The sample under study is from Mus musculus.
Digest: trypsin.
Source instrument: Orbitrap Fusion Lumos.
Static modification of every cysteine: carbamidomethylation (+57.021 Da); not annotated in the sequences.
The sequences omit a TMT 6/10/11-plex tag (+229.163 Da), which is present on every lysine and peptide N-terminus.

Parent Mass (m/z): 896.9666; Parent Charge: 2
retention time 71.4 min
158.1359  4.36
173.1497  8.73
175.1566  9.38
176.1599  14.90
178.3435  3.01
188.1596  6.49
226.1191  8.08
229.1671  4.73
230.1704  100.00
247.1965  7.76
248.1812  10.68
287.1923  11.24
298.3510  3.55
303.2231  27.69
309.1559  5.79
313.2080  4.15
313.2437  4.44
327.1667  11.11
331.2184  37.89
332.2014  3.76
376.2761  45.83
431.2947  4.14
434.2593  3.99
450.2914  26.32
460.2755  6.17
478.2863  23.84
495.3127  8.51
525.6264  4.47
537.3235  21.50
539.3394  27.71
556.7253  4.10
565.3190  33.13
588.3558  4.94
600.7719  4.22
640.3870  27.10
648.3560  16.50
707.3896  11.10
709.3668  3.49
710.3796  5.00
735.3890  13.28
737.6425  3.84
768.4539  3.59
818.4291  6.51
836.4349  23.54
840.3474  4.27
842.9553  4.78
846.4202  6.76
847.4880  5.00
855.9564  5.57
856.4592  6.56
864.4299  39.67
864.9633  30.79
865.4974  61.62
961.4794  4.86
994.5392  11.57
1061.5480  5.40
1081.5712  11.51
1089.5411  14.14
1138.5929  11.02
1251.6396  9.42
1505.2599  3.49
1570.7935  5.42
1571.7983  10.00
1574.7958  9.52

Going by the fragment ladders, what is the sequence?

Precursor m/z = 896.9666, charge = 2+, neutral mass = 1791.919 Da.

Reading the y ions from the C-terminus, with water plus a proton (19.018) as the start:
y1 376.2761: +357.2583 = K(+229.16)
y2 539.3394: +163.0633 = Y
y3 640.3870: +101.0476 = T
y5 865.4974: +225.1104 = a gap that fits P + Q (order open)
y6 994.5392: +129.0418 = E
y7 1081.5712: +87.0320 = S
Last y -> MH+ (whole peptide): 711.35 = a stretch of undetermined residues

Reading from the N-terminal end, the b series starts at a proton (1.007):
b1 331.2184: +330.2111 = T with the terminal +229.16
b2 478.2863: +147.0679 = F
b3 565.3190: +87.0327 = S

From b 565.3190, y 1081.5712 and the neutral mass: 147.04 = M(+15.99)

Combined: TFSM(ox)SE(225.1104 Da)TYK. These steps give only the mass of each gap.

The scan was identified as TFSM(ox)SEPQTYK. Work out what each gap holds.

PQ accounts for the 225.1104 gap (calc. 225.111).
Total: 1791.912 Da calculated, 1791.919 Da from the precursor.

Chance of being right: 99%
Interpreted peaks:
m/z 226.1191: int PQ
m/z 230.1704: tag ion
m/z 303.2231: a1
m/z 309.1559: int PQT-H2O
m/z 327.1667: int PQT
m/z 331.2184: b1
m/z 376.2761: y1
m/z 450.2914: a2
m/z 460.2755: b2-H2O
m/z 478.2863: b2
m/z 537.3235: a3
m/z 539.3394: y2
m/z 565.3190: b3
m/z 640.3870: y3
m/z 648.3560: b4-CH4SO
m/z 735.3890: b5-CH4SO
m/z 847.4880: y5-H2O
m/z 864.4299: b6-CH4SO
m/z 864.9633: prec-CH4SO 2+
m/z 865.4974: y5
m/z 961.4794: b7-CH4SO
m/z 994.5392: y6
m/z 1081.5712: y7
m/z 1089.5411: b8-CH4SO
m/z 1251.6396: y9-CH4SO